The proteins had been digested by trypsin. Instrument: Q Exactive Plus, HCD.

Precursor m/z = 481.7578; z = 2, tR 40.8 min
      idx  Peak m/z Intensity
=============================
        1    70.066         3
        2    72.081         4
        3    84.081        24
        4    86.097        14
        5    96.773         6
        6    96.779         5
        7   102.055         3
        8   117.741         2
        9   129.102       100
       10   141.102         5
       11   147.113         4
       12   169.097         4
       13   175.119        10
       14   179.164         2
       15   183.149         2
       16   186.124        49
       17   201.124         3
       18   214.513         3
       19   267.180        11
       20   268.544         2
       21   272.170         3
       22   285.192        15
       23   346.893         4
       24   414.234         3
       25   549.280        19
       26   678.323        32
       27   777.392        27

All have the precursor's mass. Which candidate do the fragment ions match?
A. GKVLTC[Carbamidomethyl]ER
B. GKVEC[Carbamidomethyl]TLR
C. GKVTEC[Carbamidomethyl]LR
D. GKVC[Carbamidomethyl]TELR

Candidate B, GKVEC[Carbamidomethyl]TLR. The b and y ion matches total 5 for A, 7 for B, 5 for C and 5 for D.

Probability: 99%
Labelled peaks:
y1	175.12
y4	549.28
y5	678.32
y6	777.39
b2	186.12
b3	285.19
b4	414.23
b2-NH3	169.10
b3-H2O	267.18
immonium V	72.08
immonium K-NH3	84.08
immonium L/I	86.10
immonium E	102.06